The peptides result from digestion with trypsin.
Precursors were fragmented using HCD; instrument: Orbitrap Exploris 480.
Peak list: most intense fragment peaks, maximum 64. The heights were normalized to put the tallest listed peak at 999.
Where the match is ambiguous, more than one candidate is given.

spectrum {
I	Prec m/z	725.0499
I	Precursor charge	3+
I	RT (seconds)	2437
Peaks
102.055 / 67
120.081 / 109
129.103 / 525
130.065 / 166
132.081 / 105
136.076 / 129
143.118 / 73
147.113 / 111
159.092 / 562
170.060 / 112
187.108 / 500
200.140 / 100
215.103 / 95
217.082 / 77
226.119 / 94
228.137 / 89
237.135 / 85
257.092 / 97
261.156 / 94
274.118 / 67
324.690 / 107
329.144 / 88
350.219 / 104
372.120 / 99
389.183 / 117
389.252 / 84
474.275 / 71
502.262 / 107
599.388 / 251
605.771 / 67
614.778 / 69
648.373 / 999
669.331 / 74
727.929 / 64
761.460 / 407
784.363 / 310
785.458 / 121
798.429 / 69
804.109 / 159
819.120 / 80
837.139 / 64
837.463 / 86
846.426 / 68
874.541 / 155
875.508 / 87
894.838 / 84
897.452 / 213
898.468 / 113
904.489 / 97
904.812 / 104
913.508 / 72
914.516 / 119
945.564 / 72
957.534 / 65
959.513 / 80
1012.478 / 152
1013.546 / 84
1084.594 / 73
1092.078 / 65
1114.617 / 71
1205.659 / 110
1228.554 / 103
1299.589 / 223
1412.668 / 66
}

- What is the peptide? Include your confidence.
  * VHLFGDDIDTDAIIPGAYLK (confidence 99%)

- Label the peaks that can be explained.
  147.113: y1 | 648.373: y6 | 324.690: y6^2 | 761.460: y7 | 874.541: y8 | 237.135: b2 | 350.219: b3 | 669.331: b6 | 784.363: b7 | 897.452: b8 | 1012.478: b9 | 1228.554: b11 | 614.778: b11^2 | 1299.589: b12 | 1412.668: b13 | 129.103: y1-H2O | 605.771: b11-H2O^2 | 226.119: int PGA | 389.183: int PGAY | 120.081: immonium F | 136.076: immonium Y